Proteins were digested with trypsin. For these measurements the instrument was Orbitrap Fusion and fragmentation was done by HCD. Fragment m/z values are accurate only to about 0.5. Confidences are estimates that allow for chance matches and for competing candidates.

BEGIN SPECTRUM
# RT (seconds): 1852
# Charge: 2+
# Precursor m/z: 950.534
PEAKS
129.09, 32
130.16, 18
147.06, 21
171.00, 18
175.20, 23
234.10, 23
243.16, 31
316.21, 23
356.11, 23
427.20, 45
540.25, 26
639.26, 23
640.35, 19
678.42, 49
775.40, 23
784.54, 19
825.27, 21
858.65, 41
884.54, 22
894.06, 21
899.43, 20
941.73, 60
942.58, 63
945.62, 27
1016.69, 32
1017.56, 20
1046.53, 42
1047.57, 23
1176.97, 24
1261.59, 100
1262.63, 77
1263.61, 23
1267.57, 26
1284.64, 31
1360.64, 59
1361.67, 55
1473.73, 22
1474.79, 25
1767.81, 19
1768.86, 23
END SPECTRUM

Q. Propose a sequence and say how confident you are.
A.
1. LANQLVSQTGLRQGSLSK (99%)

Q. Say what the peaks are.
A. y1-18 at 129.09; y1 at 147.06; y2 at 234.10; b4 at 427.20; b5 at 540.25; b6 at 639.26; y7 at 775.40; y16^2 at 858.65; y17^2 at 894.06; p-18^2 at 941.73; y9 at 945.62; y10 at 1046.53; y10 13C at 1047.57; y12 at 1261.59; y12 13C at 1262.63; y13 at 1360.64; y13 13C at 1361.67; y14 at 1473.73; y17-18 at 1768.86

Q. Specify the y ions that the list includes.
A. y1, y2, y7, y9, y10, y12, y13, y14, y16 and y17.

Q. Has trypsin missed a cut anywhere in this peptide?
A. 1 missed, following R12.

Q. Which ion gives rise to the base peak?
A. m/z 1261.59 is due to y12, that is, the last 12 residues (SQTGLRQGSLSK), charge 1+.

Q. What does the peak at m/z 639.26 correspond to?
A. That peak, m/z 639.26, is b6: the first 6 residues (LANQLV), charge 1+.